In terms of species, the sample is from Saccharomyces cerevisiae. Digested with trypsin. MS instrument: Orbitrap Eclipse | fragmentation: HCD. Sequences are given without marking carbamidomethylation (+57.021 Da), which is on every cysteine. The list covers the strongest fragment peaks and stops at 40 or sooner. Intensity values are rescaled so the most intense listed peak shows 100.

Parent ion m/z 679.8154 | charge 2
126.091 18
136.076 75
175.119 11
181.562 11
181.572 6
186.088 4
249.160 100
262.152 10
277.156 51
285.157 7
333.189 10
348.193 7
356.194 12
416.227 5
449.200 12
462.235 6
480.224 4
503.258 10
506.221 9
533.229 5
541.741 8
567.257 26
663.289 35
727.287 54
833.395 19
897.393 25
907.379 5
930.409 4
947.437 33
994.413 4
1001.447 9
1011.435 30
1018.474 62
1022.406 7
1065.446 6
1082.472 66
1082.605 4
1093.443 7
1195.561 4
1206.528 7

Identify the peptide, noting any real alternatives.
* YLANK[+42.0106]CSM[+15.9949]ASR	confident, 99%

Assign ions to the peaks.
126.091 = immonium K(ac)-NH3; 136.076 = immonium Y; 175.119 = y(1)+; 186.088 = int. AN; 249.160 = a(2)+; 262.152 = y(2)+; 277.156 = b(2)+; 285.157 = int. NK[+42.0106]; 333.189 = y(3)+; 348.193 = b(3)+; 356.194 = int. ANK[+42.0106]; 416.227 = y(4)-CH4SO+; 449.200 = y(7)++; 462.235 = b(4)+; 480.224 = y(4)+; 503.258 = y(5)-CH4SO+; 506.221 = y(8)++; 533.229 = y(9)-NH3++; 541.741 = y(9)++; 567.257 = y(5)+; 663.289 = y(6)-CH4SO+; 727.287 = y(6)+; 833.395 = y(7)-CH4SO+; 897.393 = y(7)+; 947.437 = y(8)-CH4SO+; 994.413 = y(8)-NH3+; 1011.435 = y(8)+; 1018.474 = y(9)-CH4SO+; 1065.446 = y(9)-NH3+; 1082.472 = y(9)+; 1195.561 = y(10)+

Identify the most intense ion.
For m/z 249.160, the assignment is a(2)+: the first 2 residues (YL), charge 1+, minus CO.

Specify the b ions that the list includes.
b2, b3 and b4.